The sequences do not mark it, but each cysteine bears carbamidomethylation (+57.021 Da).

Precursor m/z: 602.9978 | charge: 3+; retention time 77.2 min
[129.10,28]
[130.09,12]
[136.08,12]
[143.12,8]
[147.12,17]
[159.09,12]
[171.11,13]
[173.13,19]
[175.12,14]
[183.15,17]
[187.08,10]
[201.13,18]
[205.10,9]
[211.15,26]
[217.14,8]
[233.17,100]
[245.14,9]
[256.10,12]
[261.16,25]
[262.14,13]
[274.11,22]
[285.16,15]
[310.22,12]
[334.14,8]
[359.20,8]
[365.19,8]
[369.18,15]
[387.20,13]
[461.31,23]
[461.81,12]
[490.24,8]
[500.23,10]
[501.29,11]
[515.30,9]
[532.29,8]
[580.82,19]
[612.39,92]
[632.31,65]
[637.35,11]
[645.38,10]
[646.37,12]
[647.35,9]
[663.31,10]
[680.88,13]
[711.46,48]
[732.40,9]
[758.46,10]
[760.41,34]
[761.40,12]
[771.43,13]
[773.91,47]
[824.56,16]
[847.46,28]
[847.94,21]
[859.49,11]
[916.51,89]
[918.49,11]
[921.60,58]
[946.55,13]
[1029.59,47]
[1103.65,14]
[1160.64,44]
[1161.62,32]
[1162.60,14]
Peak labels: 129.10: y1-18, 130.09: y1-17, 147.12: y1, 233.17: a2, 256.10: int. GES-18, 261.16: b2, 262.14: y2, 274.11: int. GES, 334.14: int. FGE, 515.30: y9(2+), 580.82: y10(2+), 632.31: y5, 637.35: y11(2+), 647.35: b6, 680.88: y12(2+), 760.41: y6, 773.91: y14(2+), 847.46: y15(2+), 859.49: y7, 916.51: y8, 1029.59: y9, 1160.64: y10
Candidate: IFGESIMIGVKPCIDK
Confidence: 99%
Molecular formula: C81H135N19O23S2
Monoisotopic mass: 1805.9420 Da
Error: +16.4 ppm
Bonds covered: 12 of 15
Protein match: Nucleoporin NUP35 (NUP35, Q8NFH5)
Residues: 231-246
Species: Homo sapiens
Observed mass: 1805.972 Da
Order not fixed by the main ion series: G3-E4, P12-I14

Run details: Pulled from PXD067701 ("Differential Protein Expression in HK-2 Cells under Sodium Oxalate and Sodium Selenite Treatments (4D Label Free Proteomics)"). The sample analysed here came from Homo sapiens. The sample: strain: HK-2; material: cells; treatment: sodium oxalate. Protease for the digest: trypsin. Instrument = Q Exactive; fragmentation = HCD.